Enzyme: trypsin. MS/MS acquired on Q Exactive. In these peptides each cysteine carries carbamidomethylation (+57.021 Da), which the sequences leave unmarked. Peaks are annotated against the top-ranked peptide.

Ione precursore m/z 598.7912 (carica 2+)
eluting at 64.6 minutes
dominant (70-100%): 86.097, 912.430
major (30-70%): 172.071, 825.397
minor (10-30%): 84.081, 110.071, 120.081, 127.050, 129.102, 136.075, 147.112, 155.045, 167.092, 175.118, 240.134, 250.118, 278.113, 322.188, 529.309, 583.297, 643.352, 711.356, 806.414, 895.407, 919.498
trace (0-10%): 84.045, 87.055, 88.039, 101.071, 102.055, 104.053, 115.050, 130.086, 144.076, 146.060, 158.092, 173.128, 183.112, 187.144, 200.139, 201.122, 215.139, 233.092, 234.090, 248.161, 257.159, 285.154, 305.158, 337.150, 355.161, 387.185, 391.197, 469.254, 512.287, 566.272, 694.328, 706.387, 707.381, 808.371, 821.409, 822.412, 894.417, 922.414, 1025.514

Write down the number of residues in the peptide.
The peptide is 10 residues long.

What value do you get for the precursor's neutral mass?
1195.568 Da, calculated as (m/z − 1.00728) × 2.

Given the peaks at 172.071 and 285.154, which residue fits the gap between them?
Gap: 113.083 | Match: leucine or isoleucine (L/I) | Residue mass: 113.084

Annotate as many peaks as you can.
{"175.118": "y1 +R", "322.188": "y2 +F", "469.254": "y3 +F", "583.297": "y4 +N", "711.356": "y5 +Q", "825.397": "y6 +N", "912.430": "y7 +S", "1025.514": "y8 +I", "172.071": "b2 +GN", "285.154": "b3 +I", "158.092": "y1-NH3", "305.158": "y2-NH3", "566.272": "y4-NH3", "694.328": "y5-NH3", "808.371": "y6-NH3", "894.417": "y7-H2O", "895.407": "y7-NH3", "155.045": "b2-NH3", "355.161": "b4-NH3", "144.076": "a2", "257.159": "a3", "173.128": "int(IS-CO)", "183.112": "int(IS-H2O)", "201.122": "int(IS)", "84.045": "immonium Q-NH3", "86.097": "immonium L/I", "87.055": "immonium N", "101.071": "immonium Q", "120.081": "immonium F"}

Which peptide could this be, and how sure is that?
GNISNQNFFR
Confidence: high

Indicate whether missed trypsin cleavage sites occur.
The peptide contains none.

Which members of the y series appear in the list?
y1, y2, y3, y4, y5, y6, y7 and y8.